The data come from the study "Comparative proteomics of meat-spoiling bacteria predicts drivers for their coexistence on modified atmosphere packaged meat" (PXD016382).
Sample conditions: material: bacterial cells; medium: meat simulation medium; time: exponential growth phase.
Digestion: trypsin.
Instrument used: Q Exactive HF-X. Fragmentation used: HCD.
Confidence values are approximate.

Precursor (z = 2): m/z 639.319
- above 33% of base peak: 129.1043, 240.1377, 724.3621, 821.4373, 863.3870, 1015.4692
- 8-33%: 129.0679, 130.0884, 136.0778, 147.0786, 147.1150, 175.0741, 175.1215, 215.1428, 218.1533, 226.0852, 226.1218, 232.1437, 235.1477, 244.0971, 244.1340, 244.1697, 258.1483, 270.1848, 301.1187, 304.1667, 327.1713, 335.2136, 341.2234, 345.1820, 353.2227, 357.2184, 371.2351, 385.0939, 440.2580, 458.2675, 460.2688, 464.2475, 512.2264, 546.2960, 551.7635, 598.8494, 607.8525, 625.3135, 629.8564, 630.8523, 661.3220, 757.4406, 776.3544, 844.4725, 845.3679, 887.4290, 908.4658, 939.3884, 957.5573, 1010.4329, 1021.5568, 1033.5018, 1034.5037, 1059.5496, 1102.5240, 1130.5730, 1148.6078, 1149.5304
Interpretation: KDFYPYSTEK (confidence 0.90)
Molecular formula: C60H84N12O19; Calculated mass: 1276.5976 Da; Matched intensity: 26%; Cleavages seen: 6 of 9; From protein: Glycosyltransferase (CKN69_08010, A0A7Z8CYM3); Organism: Carnobacterium divergens; Neutral mass: 1276.623 Da; Order taken from the database: P5-Y6, S7-E9
Assignments:
- 147.1150: y1
- 464.2475: y4
- 724.3621: y6
- 887.4290: y7
- 1034.5037: y8
- 1149.5304: y9
- 244.1340: b2
- 129.1043: y1-18
- 130.0884: y1-17
- 258.1483: y2-18
- 226.1218: b2-18
- 136.0778: Y immonium
Probably mixed in: EKLSPVLAM[Oxidation]M[Oxidation]K (2+, m/z 639.85): b3 371.2351, b4 458.2675, y4 512.2264, y5 625.3135, y7 821.4373, y9 1021.5568